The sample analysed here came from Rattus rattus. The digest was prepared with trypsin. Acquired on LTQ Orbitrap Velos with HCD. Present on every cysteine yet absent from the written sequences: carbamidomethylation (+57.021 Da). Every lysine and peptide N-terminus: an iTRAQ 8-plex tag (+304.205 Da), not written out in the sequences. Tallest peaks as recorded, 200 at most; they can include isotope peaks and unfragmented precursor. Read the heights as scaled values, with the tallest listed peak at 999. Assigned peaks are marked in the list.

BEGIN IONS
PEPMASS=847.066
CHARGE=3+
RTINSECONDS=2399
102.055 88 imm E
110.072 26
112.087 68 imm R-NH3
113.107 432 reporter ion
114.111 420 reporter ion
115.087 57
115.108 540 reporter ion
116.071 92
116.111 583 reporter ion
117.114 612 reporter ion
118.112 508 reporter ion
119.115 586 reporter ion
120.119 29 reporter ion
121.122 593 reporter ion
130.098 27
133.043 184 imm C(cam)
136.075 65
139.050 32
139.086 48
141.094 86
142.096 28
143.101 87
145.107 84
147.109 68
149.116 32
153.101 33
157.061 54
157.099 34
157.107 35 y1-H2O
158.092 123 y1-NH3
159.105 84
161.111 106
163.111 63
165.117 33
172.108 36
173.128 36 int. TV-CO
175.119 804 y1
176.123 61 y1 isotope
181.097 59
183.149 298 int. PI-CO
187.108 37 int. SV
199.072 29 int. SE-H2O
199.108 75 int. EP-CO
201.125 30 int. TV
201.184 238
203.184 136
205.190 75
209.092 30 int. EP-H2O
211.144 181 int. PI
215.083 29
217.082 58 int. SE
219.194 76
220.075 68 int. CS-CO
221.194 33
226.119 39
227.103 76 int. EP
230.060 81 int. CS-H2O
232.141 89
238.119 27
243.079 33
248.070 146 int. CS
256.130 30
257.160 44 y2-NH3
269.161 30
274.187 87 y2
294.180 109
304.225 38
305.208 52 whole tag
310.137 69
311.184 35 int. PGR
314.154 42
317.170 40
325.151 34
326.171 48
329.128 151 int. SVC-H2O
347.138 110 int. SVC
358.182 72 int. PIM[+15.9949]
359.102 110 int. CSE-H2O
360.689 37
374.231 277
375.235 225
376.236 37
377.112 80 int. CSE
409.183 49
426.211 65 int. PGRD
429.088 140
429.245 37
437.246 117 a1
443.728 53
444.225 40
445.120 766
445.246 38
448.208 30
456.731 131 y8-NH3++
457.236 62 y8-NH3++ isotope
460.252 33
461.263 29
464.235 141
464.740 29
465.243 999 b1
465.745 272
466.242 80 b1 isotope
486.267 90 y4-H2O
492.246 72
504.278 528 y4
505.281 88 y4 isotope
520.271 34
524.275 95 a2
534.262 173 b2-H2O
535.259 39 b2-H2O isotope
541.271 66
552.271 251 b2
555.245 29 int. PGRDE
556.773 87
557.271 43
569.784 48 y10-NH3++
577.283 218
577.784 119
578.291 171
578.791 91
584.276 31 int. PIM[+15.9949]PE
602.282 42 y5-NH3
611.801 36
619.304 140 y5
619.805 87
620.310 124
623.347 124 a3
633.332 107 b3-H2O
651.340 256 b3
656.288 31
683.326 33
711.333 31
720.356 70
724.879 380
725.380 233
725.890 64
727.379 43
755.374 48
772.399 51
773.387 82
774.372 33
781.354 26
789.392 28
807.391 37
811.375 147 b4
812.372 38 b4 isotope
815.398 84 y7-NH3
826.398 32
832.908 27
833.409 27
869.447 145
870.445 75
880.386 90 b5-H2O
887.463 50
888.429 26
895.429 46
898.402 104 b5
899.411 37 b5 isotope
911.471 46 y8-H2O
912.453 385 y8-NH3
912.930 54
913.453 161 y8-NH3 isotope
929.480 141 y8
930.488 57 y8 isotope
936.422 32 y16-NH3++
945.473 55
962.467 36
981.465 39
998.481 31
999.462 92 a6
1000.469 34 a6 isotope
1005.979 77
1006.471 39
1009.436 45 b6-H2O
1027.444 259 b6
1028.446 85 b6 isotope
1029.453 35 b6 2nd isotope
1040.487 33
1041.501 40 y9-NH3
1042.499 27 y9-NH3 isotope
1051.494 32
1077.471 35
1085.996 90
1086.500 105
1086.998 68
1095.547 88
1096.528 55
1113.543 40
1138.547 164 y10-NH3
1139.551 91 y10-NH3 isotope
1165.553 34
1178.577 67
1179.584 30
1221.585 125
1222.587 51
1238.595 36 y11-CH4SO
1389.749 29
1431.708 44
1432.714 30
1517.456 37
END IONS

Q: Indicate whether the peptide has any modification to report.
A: Yes. On the peptide: oxidation on M9.

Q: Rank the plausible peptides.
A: CSVCSEPIM[+15.9949]PEPGRDETVR
Probability: 0.99
Could also be: nothing close

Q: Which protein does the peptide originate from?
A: Zyxin (Zyx, D4A7U1, Rattus norvegicus), residues 599 to 617 (not unique: other genes encoding it, 1).